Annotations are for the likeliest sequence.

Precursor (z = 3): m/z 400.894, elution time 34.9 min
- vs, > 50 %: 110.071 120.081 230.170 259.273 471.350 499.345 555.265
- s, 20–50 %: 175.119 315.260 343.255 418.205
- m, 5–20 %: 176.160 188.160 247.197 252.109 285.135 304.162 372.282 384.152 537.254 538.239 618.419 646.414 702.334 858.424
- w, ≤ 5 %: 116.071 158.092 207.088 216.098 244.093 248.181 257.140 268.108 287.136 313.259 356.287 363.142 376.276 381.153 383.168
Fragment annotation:
y1	175.119
y2	304.162
y3	418.205
y4	555.265
y5	702.334
y7	858.424
b1	343.255
b3	499.345
b4	646.414
y1-NH3	158.092
y2-NH3	287.136
y4-H2O	537.254
y4-NH3	538.239
a1	315.260
a2	372.282
a3	471.350
a4	618.419
internal-NE-CO	216.098
internal-NE	244.093
internal-HN	252.109
internal-FH-CO	257.140
internal-FH	285.135
internal-HNE-H2O	363.142
internal-HNE	381.153
imm(H)	110.071
imm(F)	120.081
cleaved tag	230.170
Best candidate: (+229.16)-IGVFHNER (almost certain, 99%)
Modifications: a TMT 6/10/11-plex tag on the N-terminus
Chemical formula: C51[13C]4H86N15[15N]O14
Cleavages seen: 6 of 7
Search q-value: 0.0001
Protein: Probable butyrate kinase (buk, P54532)
Stretches of unproven order: G2-V3

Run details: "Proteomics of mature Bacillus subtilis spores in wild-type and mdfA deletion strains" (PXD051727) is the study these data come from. Organism: Bacillus subtilis PY79. Recorded for this sample: strain: PY79; material: mature spores; extract: high pH reversed-phase peptide fraction; fraction: 5. Proteolytic enzyme: trypsin. Spectra from Orbitrap Fusion.